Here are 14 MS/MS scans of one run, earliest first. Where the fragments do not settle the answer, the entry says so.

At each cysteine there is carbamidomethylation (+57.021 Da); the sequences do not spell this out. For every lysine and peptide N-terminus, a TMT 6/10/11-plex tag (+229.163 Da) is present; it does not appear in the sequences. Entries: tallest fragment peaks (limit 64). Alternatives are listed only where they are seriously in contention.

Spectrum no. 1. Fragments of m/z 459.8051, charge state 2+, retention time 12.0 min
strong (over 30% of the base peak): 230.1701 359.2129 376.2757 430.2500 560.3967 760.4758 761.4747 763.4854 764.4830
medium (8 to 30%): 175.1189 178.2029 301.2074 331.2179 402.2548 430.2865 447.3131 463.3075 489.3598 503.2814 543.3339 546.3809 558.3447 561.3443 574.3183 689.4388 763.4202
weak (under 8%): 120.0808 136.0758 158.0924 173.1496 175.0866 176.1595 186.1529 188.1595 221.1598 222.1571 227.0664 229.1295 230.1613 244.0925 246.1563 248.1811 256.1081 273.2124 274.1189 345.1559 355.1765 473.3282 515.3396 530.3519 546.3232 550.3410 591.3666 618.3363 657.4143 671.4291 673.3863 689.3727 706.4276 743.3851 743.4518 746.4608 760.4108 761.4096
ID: not identified

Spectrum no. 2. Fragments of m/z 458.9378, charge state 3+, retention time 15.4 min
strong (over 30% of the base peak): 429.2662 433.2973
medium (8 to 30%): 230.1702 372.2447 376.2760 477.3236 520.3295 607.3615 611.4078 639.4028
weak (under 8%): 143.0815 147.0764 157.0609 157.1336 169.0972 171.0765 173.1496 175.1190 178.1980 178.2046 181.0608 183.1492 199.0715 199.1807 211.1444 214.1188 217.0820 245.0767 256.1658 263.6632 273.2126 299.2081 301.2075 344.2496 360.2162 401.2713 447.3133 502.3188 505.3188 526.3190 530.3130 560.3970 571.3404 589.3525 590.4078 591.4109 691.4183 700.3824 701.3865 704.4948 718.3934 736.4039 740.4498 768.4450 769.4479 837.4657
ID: AAGPLESSGK - almost certain
Protein: Ribosome-binding protein 1 (Rrbp1, Q99PL5)
Residues: 1529-1538
Organism: Mus musculus
Matched peaks: 183.1492 int. PL-CO | 199.0715 int. ES-H2O | 211.1444 int. PL | 217.0820 int. ES | 230.1702 intact tag | 273.2126 a1 | 301.2075 b1 | 344.2496 a2 | 372.2447 b2 | 376.2760 y1 | 401.2713 a3 | 429.2662 b3 | 433.2973 y2 | 502.3188 y3-H2O | 520.3295 y3 | 526.3190 b4 | 589.3525 y4-H2O | 607.3615 y4 | 611.4078 a5 | 639.4028 b5 | 718.3934 y5-H2O | 736.4039 y5 | 740.4498 a6 | 768.4450 b6 | 837.4657 b7-H2O

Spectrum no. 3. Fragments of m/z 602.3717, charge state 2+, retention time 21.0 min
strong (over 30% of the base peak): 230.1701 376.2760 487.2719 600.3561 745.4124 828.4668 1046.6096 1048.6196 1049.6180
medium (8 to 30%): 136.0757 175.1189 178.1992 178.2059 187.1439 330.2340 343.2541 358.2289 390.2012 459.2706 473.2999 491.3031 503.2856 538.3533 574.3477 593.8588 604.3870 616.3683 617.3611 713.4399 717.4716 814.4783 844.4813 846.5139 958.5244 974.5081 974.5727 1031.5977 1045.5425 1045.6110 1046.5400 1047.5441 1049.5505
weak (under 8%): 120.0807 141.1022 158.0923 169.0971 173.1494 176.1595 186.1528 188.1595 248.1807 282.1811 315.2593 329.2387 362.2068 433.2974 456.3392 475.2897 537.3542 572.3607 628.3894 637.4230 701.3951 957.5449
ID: EAGLIDK - less likely
Matched peaks: 230.1701 intact tag | 376.2760 y1 | 487.2719 b3 | 491.3031 y2 | 572.3607 a4 | 593.8588 parent-NH3 2+ | 600.3561 b4 | 604.3870 y3 | 713.4399 b5 | 717.4716 y4 | 828.4668 b6

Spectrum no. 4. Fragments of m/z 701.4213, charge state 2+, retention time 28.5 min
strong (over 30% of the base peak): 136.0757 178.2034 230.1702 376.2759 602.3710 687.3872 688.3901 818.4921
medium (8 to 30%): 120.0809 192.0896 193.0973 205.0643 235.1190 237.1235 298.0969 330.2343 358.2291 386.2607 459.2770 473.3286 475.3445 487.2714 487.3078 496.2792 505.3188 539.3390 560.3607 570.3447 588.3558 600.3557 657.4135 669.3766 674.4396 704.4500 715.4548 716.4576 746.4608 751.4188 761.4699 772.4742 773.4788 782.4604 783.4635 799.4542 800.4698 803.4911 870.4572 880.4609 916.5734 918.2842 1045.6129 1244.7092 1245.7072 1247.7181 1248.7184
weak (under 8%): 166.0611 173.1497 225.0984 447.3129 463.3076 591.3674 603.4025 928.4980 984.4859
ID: QELSIPEK - almost certain
Protein: Bile salt export pump (Abcb11, Q9QY30)
Residues: 98-105
Organism: Mus musculus
Matched peaks: 230.1702 intact tag | 330.2343 a1 | 358.2291 b1 | 376.2759 y1 | 459.2770 a2 | 487.2714 b2 | 487.3078 y2-H2O | 505.3188 y2 | 600.3557 b3 | 602.3710 y3 | 669.3766 b4-H2O | 687.3872 b4 | 715.4548 y4 | 772.4742 a5 | 782.4604 b5-H2O | 800.4698 b5

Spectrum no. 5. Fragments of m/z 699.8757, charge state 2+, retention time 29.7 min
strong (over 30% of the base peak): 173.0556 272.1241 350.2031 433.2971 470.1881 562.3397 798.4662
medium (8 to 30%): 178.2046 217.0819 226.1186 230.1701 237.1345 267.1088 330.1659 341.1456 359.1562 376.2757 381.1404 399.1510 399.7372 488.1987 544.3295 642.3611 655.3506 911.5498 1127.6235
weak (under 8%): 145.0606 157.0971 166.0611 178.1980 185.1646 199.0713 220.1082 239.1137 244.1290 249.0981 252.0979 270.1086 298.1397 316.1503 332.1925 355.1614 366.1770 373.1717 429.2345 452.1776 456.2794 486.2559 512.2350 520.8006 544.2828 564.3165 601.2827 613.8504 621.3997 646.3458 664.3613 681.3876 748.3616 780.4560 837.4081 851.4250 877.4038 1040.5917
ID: not identified

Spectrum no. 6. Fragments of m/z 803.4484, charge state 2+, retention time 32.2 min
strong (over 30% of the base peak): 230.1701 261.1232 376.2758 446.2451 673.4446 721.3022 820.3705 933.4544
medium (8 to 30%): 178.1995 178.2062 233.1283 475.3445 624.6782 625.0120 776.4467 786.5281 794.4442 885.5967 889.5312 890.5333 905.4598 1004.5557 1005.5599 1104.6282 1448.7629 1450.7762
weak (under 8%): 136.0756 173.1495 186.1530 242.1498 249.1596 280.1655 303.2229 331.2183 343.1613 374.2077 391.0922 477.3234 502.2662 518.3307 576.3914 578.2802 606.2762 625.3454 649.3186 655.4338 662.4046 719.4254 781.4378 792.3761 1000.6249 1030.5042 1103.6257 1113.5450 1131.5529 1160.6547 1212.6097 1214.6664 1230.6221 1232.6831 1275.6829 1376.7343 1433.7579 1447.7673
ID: TDCDVLPTVK - almost certain
Protein: Complement factor H (Cfh, P06909)
Residues: 992-1001
Organism: Mus musculus
Matched peaks: 230.1701 intact tag | 303.2229 a1 | 331.2183 b1 | 376.2758 y1 | 391.0922 int. DCD | 446.2451 b2 | 475.3445 y2 | 576.3914 y3 | 578.2802 a3 | 606.2762 b3 | 655.4338 y4-H2O | 673.4446 y4 | 721.3022 b4 | 786.5281 y5 | 792.3761 a5 | 794.4442 parent-H2O 2+ | 820.3705 b5 | 885.5967 y6 | 905.4598 a6 | 933.4544 b6 | 1000.6249 y7 | 1030.5042 b7 | 1113.5450 b8-H2O | 1131.5529 b8 | 1160.6547 y8 | 1212.6097 b9-H2O | 1230.6221 b9 | 1275.6829 y9

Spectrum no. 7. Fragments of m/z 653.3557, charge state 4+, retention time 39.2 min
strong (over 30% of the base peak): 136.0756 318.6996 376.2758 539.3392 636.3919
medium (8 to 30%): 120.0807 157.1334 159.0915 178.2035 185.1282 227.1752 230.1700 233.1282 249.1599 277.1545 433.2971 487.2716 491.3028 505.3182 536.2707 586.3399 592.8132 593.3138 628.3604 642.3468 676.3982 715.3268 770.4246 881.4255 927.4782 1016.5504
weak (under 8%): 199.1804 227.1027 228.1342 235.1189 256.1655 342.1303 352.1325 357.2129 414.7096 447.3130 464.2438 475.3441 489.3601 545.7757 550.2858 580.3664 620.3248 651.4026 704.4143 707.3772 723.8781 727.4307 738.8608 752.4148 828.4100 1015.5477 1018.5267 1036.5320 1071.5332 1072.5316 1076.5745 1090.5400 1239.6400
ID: no confident match

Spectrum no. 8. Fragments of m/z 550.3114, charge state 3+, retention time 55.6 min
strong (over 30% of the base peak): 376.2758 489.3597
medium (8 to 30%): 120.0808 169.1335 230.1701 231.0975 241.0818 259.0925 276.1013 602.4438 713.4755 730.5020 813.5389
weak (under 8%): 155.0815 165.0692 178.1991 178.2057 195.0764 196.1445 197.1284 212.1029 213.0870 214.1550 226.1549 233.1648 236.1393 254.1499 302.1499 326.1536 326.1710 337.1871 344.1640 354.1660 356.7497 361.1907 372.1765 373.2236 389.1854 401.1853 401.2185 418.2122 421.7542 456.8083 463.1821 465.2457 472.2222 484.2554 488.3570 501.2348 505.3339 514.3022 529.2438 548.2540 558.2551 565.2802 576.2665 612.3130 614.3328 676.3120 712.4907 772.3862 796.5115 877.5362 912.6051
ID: unassigned

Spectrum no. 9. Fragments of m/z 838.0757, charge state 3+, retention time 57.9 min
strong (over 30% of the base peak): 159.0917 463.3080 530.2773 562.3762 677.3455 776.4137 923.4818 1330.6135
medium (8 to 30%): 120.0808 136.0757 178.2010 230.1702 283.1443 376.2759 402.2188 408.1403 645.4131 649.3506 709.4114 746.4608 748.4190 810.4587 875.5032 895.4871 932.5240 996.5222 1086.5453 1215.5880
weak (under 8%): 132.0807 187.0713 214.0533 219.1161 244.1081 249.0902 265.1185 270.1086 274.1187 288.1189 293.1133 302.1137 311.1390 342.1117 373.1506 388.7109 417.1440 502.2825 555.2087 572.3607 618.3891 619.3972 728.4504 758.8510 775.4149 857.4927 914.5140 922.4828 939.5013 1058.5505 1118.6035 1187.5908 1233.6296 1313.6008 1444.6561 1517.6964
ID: GDQFVFYEDWGETM[+15.9949]VSK - almost certain
Protein: Acylamino-acid-releasing enzyme (Apeh, Q8R146)
Residues: 203-219
Organism: Mus musculus
Matched peaks: 120.0808 imm. F | 136.0757 imm. Y | 159.0917 imm. W | 187.0713 int. GE | 230.1702 intact tag | 244.1081 int. WG | 249.0902 int. TM[+15.9949] | 265.1185 int. YE-CO | 270.1086 int. GET-H2O | 274.1187 int. DW-CO | 283.1443 int. FY-CO | 288.1189 int. GET | 293.1133 int. YE | 302.1137 int. DW | 311.1390 int. FY | 373.1506 int. WGE | 376.2759 y1 | 402.2188 b2 | 408.1403 int. YED | 463.3080 y2 | 502.2825 a3 | 530.2773 b3 | 555.2087 int. FYED | 562.3762 y3 | 645.4131 y4-CH4SO | 649.3506 a4 | 677.3455 b4 | 709.4114 y4 | 746.4608 y5-CH4SO | 748.4190 a5 | 776.4137 b5 | 810.4587 y5 | 875.5032 y6-CH4SO | 895.4871 a6 | 922.4828 y6-NH3 | 923.4818 b6 | 932.5240 y7-CH4SO | 939.5013 y6 | 996.5222 y7 | 1058.5505 a7 | 1086.5453 b7 | 1118.6035 y8-CH4SO | 1187.5908 a8 | 1215.5880 b8 | 1233.6296 y9-CH4SO | 1330.6135 b9

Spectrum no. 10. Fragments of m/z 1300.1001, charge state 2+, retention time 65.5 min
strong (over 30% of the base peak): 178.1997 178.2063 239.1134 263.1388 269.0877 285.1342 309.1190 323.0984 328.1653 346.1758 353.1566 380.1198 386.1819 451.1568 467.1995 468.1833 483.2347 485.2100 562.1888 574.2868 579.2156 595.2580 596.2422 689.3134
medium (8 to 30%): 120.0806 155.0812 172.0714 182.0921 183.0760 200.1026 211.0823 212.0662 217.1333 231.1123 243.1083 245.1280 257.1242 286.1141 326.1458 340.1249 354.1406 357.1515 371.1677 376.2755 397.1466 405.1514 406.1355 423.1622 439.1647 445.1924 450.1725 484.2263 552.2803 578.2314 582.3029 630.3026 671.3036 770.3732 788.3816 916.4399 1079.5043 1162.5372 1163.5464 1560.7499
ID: no confident match

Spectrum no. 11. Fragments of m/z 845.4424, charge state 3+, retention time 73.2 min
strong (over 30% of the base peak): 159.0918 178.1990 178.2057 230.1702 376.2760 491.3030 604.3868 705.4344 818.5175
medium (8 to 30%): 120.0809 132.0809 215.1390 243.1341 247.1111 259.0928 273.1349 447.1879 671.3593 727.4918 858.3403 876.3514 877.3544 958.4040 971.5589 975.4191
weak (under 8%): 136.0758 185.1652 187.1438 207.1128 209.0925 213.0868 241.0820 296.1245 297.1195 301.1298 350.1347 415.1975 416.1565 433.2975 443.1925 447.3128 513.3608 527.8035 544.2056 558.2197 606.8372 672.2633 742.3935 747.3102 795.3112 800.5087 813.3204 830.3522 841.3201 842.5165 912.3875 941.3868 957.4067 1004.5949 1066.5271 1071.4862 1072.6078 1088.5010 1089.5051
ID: unassigned

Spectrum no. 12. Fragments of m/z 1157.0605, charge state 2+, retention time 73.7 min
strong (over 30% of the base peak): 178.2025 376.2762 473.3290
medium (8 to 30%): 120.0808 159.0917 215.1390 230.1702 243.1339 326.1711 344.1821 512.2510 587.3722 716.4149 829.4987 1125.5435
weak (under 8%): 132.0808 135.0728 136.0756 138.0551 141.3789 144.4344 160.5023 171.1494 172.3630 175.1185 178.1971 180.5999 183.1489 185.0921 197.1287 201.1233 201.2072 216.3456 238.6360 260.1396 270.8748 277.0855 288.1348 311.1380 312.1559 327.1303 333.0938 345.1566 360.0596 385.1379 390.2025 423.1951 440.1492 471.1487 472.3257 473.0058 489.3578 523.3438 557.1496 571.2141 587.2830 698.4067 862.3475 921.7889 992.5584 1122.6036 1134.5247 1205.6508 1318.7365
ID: no confident match

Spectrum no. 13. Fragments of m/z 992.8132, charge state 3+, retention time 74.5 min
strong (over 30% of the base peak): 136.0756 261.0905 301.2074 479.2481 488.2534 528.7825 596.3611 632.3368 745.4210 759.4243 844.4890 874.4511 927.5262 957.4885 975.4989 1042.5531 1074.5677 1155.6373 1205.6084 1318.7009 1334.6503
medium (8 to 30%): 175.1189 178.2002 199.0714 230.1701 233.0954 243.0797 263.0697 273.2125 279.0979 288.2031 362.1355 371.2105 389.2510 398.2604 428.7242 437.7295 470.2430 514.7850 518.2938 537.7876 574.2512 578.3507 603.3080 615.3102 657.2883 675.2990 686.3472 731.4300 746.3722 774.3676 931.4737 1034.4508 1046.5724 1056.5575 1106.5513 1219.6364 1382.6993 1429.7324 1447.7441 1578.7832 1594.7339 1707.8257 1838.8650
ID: APPTYDTVMEMEYLDM[+15.9949]VLNETLR - almost certain
Matched peaks: 136.0756 imm. Y | 175.1189 y1 | 230.1701 intact tag | 233.0954 int. ME-CO | 243.0797 int. ME-H2O | 261.0905 int. ME | 263.0697 int. DM[+15.9949] | 273.2125 a1 | 279.0979 int. YD | 288.2031 y2 | 301.2074 b1 | 362.1355 int. DM[+15.9949]V | 389.2510 y3 | 398.2604 b2 | 518.2938 y4 | 574.2512 int. PPTYD | 578.3507 b4-H2O | 596.3611 b4 | 615.3102 y5-NH3 | 632.3368 y5 | 675.2990 int. PPTYDT | 731.4300 a5 | 745.4210 y6 | 759.4243 b5 | 844.4890 y7 | 874.4511 b6 | 927.5262 y8-CH4SO | 957.4885 b7-H2O | 975.4989 b7 | 1042.5531 y9-CH4SO | 1046.5724 a8 | 1056.5575 b8-H2O | 1074.5677 b8 | 1106.5513 y9 | 1155.6373 y10-CH4SO | 1205.6084 b9 | 1219.6364 y10 | 1318.7009 y11-CH4SO | 1334.6503 b10 | 1382.6993 y11 | 1447.7441 y12-CH4SO | 1578.7832 y13-CH4SO | 1594.7339 b12 | 1707.8257 y14-CH4SO | 1838.8650 y15-CH4SO

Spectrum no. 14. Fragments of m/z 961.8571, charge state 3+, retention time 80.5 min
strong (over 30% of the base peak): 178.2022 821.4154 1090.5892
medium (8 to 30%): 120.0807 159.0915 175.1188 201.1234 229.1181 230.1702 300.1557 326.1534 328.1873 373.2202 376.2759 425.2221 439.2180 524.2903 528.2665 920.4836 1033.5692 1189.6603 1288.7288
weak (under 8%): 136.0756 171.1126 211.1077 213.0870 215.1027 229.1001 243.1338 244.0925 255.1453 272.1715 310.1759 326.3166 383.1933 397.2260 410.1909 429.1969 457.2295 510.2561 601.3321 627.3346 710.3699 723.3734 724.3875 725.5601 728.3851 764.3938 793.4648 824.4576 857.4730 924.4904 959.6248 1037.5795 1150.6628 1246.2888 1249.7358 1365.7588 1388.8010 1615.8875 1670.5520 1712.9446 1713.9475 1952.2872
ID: unknown

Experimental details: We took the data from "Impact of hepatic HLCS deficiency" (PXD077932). Sample: Mus musculus. The sample: run type: fraction series; material: liver; genotype: Hlcs floxed; time: 24 h fasted; tmt mix: eGFP-injected control and iCre-injected Hlcs liver knockout; fraction: 1. The protease used was trypsin. Fragmentation: HCD; instrument: Orbitrap Fusion Lumos.